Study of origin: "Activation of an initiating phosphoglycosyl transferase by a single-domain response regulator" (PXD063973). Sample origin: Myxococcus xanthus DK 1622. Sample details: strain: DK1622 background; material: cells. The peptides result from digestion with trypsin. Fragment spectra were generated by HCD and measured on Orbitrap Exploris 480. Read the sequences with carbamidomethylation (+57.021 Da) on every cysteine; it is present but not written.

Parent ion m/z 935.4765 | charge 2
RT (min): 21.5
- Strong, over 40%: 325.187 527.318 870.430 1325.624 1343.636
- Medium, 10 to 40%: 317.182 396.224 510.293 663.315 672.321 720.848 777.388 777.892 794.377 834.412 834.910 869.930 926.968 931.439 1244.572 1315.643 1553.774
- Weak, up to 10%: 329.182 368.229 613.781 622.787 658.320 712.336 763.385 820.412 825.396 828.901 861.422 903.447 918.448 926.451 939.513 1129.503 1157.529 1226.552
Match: TLANQEHHPESVPINAL, probability 0.99
Formula: C81H128N24O27 | Monoisotopic mass: 1868.9381 Da | Mass error: +0.2 ppm | Intensity explained: 93% | Backbone bonds with an ion: 9 of 16 | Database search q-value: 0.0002 | Species: Myxococcus xanthus | Precursor neutral mass: 1868.938 Da | Termini: one end was not made by the enzyme | Residues the ladder does not order: T1-H7, P9-E10
What each peak is: 527.32 = y5+; 1343.64 = b12+; 325.19 = int. PIN; 1325.62 = b12-H2O+; 870.43 = b16++ iso1; 931.44 = b8+; 869.93 = b16++; 396.22 = int. PINA; 672.32 = b12++; 834.91 = b15++ iso1; 663.32 = b12-H2O++; 834.41 = b15++; 777.89 = b14++ iso1; 510.29 = y5-NH3+; 720.85 = b13++; 317.18 = y3+; 777.39 = b14++; 926.97 = p-NH3++; 1315.64 = a12+; 1553.77 = b14+; 1244.57 = b11+; 794.38 = b7+; 622.79 = b11++; 1226.55 = b11-H2O+; 613.78 = b11-H2O++; 903.45 = a8+; 712.34 = b13-NH3++; 861.42 = b16-NH3++; 939.51 = y9+; 1157.53 = b10+